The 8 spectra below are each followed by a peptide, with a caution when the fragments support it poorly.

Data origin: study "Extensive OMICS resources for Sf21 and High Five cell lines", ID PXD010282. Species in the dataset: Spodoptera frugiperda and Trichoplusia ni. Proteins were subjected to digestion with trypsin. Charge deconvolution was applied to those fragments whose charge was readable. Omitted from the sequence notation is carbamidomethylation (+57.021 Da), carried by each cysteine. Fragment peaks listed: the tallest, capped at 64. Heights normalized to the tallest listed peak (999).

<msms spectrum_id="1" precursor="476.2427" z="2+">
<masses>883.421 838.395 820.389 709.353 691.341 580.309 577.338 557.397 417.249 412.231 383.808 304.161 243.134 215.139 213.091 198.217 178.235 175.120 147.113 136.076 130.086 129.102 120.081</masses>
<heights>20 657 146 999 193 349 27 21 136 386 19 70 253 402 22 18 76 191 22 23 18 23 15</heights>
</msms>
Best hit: LEEYLER (prob. 98%)
Formula: C42H66N10O15
Precursor error: -0.1 ppm
Fragment matches:
y1: 175.120
y2: 304.161
y3: 417.249
y4: 580.309
y5: 709.353
y6: 838.395
b2: 243.134
y5-H2O: 691.341
y6-H2O: 820.389
a2: 215.139
Y immonium: 136.076

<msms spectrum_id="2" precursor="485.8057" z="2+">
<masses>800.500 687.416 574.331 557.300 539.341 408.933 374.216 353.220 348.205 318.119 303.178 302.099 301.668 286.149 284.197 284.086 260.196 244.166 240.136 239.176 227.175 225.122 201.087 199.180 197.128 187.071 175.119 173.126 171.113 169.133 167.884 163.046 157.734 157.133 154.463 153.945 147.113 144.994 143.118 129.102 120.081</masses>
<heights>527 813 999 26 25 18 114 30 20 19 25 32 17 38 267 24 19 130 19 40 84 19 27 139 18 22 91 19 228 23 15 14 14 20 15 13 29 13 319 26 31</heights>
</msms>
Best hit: GILLSLAQR (prob. 95%)
Formula: C43H79N13O12
Precursor error: -0.3 ppm
Fragment matches:
y1: 175.119
y2: 303.178
y3: 374.216
y5: 574.331
y6: 687.416
y7: 800.500
b2: 171.113
b3: 284.197
y2-NH3: 286.149
y5-NH3: 557.300
a2: 143.118
int IL-CO: 199.180
int IL: 227.175

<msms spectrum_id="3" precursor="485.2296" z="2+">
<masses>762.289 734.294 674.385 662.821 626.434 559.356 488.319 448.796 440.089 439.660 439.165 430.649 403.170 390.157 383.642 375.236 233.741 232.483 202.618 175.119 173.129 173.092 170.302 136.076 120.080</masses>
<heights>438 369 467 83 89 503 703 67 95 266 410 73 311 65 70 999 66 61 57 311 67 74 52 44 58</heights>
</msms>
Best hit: unidentified

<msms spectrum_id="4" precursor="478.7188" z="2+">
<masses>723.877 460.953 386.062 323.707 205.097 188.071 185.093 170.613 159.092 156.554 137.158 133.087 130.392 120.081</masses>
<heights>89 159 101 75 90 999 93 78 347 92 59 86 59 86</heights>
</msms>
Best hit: SPFFSWW (prob. 30%)
Fragment matches:
y1: 205.097
b2: 185.093
F immonium: 120.081
W immonium: 159.092

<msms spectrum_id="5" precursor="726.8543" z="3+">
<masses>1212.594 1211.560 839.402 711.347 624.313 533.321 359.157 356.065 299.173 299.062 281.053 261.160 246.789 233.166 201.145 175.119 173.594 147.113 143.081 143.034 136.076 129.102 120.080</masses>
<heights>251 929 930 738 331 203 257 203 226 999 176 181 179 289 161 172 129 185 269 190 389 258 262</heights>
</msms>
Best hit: unassigned

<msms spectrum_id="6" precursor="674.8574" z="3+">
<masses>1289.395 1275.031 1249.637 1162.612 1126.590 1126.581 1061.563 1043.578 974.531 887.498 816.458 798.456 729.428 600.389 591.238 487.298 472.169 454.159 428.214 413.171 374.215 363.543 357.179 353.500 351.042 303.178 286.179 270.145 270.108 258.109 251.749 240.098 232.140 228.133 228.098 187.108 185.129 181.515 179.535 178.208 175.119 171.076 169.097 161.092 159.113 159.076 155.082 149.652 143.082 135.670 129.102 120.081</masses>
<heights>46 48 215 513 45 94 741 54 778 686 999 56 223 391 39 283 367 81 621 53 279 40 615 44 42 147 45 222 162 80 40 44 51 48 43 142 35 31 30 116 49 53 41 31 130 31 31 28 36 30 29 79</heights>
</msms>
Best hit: none found

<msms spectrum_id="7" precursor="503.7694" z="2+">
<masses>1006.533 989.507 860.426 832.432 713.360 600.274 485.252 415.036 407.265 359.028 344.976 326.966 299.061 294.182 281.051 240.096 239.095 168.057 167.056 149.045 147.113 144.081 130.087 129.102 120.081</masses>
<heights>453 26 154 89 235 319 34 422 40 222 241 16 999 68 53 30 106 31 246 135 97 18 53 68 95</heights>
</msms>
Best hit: NRVDDLFK (prob. 80%)
Fragment matches:
y1: 147.113
y2: 294.182
y3: 407.265
b4: 485.252
b5: 600.274
b6: 713.360
b7: 860.426
y1-H2O: 129.102
y1-NH3: 130.087
a7: 832.432
p: 1006.533
F immonium: 120.081

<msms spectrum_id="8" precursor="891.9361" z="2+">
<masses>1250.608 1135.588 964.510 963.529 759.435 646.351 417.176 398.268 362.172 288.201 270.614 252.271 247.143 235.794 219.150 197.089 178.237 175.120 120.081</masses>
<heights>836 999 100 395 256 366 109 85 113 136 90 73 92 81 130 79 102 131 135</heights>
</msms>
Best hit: not identified